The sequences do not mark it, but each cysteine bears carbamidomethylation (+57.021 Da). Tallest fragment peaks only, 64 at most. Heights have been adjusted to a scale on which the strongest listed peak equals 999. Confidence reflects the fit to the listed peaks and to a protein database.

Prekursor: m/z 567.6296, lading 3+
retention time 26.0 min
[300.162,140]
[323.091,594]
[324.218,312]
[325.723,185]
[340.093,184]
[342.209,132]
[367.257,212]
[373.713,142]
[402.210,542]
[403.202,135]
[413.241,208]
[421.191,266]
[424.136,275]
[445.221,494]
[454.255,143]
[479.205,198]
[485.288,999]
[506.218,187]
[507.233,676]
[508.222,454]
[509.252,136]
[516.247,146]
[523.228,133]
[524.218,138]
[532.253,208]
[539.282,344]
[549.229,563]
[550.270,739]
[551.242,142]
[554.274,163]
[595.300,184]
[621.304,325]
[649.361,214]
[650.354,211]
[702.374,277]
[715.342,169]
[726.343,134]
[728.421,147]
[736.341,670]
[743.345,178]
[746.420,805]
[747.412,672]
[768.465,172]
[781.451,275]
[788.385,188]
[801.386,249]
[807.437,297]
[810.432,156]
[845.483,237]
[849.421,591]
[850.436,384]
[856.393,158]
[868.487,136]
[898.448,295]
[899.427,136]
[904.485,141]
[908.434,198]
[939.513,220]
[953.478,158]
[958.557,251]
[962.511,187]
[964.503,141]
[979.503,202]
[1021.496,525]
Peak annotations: y3 413.241; y5 649.361; y6 746.420; y6++ 373.713; y7 845.483; y8 958.557; b7 856.393; y6-H2O 728.421
Ranked matches:
#1 DSQQFHLVPVHLDR(+10): 0.45
Neutral mass: 1699.867 Da

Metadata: Sample from Homo sapiens. Sample conditions: material: skin tape strip (antecubital fossa); time: month 3. Enzyme used for proteolysis: trypsin. Fragmentation by HCD; spectra measured on Orbitrap Eclipse.